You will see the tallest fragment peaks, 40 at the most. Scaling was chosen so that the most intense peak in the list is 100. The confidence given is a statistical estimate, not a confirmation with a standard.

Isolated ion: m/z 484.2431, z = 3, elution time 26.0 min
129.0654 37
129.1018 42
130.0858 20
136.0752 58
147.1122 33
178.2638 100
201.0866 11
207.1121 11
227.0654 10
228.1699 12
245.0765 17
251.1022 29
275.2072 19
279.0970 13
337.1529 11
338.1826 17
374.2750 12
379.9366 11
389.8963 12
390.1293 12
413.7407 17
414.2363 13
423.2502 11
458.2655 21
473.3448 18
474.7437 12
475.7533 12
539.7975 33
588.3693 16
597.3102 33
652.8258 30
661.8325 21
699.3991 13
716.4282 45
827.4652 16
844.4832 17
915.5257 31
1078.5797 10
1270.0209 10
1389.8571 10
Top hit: GAEDYAQQDVVKK, 99%
Elemental formula: C62H99N17O23
Calculated monoisotopic mass: 1449.7100 Da
Precursor mass error: -1.7 ppm
Bond coverage: 11 of 12
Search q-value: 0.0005
Protein: 2',3'-cyclic-nucleotide 3'-phosphodiesterase (CNP, A0A096P5R1)
Residues the ladder does not order: G1-A2
Labelled peaks:
  147.1122 y1+
  275.2072 y2+
  374.2750 y3+
  473.3448 y4+
  588.3693 y5+
  716.4282 y6+
  844.4832 y7+
  915.5257 y8+
  458.2655 y8++
  1078.5797 y9+
  539.7975 y9++
  597.3102 y10++
  661.8325 y11++
  129.0654 b2+
  129.1018 y1-H2O+
  130.0858 y1-NH3+
  699.3991 y6-NH3+
  827.4652 y7-NH3+
  413.7407 y7-H2O++
  414.2363 y7-NH3++
  652.8258 y11-H2O++
  201.0866 AE internal
  227.0654 ED-H2O internal
  228.1699 VK internal
  245.0765 ED internal
  251.1022 DY-CO internal
  279.0970 DY internal
  136.0752 imm Y

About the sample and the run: Putamen and entorhinal cortex patches lysed in RIPA; 5 µg protein short SDS-PAGE, in-gel trypsin digestion, peptide extraction; label-free LC-MS/MS on Orbitrap Fusion Lumos. Recorded for this sample: organism: Papio (baboon). Protease for the digest: trypsin. For these measurements the instrument was Orbitrap Fusion Lumos and fragmentation was done by HCD.